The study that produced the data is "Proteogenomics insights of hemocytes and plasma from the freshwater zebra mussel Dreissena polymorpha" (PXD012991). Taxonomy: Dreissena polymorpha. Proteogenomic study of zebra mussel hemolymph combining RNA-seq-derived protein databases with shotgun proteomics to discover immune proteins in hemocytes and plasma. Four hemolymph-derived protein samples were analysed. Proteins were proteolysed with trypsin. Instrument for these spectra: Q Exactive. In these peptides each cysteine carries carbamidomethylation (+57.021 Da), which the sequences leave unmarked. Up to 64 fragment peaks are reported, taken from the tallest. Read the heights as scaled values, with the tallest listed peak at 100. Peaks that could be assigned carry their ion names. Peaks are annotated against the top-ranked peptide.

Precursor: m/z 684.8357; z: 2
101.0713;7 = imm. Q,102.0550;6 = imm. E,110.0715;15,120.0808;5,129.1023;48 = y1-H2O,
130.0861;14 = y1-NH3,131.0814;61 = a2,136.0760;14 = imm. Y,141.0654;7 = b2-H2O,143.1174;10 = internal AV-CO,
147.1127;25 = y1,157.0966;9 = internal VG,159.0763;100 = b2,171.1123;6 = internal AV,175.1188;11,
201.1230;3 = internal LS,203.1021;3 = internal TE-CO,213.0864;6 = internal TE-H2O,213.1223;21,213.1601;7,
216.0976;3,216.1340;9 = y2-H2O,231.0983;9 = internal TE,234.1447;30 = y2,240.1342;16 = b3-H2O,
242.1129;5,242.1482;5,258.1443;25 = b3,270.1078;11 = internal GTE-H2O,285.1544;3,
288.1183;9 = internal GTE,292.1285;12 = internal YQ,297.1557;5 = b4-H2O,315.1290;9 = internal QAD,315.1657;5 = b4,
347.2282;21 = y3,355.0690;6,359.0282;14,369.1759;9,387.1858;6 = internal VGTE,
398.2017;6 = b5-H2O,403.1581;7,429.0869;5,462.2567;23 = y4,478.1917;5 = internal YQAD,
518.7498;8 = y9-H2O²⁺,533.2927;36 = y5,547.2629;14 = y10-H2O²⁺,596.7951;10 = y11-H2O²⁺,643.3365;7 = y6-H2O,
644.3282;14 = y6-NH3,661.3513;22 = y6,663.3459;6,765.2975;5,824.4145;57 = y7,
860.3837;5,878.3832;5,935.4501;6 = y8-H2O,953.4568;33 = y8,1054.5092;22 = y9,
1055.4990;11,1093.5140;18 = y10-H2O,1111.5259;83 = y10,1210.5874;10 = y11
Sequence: SAVGTEYQADLSK (prob. 0.99)
Modifications: none; Chemical formula: C58H93N15O23; Calculated monoisotopic mass: 1367.6569 Da; Mass error: -0.0 ppm; Protein: SH3 domain-containing protein (DPMN_053026, A0A9D4CMY5); Taxon: Dreissena polymorpha; Order not fixed by the main ion series: S1-A2